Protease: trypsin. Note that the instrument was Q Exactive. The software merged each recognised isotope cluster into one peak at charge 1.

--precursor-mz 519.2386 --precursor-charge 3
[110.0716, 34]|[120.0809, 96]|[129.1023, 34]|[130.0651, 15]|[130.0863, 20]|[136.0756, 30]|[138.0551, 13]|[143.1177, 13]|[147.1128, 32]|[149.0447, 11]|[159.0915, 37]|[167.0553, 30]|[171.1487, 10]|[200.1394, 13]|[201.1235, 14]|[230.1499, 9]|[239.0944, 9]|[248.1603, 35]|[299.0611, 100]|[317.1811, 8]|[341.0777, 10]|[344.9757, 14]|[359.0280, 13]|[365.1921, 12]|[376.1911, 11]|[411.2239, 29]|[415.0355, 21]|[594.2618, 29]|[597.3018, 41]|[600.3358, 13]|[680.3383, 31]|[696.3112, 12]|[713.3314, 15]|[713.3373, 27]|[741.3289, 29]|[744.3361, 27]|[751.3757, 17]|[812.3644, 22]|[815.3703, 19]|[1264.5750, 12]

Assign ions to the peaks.
| m/z | ion |
|---|---|
| 110.07 | imm(H) |
| 120.08 | imm(F) |
| 129.10 | y1-H2O |
| 130.09 | y1-NH3 |
| 136.08 | imm(Y) |
| 147.11 | y1 |
| 159.09 | imm(W) |
| 200.14 | a2 |
| 230.15 | y2-H2O |
| 248.16 | y2 |
| 365.19 | b3 |
| 411.22 | y3 |
| 594.26 | b6 |
| 597.30 | y4 |
| 680.34 | y5-CH4SO |
| 713.34 | a7 |
| 741.33 | b7 |
| 744.34 | y5 |
| 751.38 | y6-CH4SO |
| 812.36 | b8 |
| 815.37 | y6 |
| 1264.58 | y11-CH4SO |

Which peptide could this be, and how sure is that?
NLHGDGFAM(ox)WYTK
Estimated probability: 99%

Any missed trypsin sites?
Count: 0.

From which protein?
Lectin, mannose-binding 2 (lman2, A5PMC4), residues 124 to 136.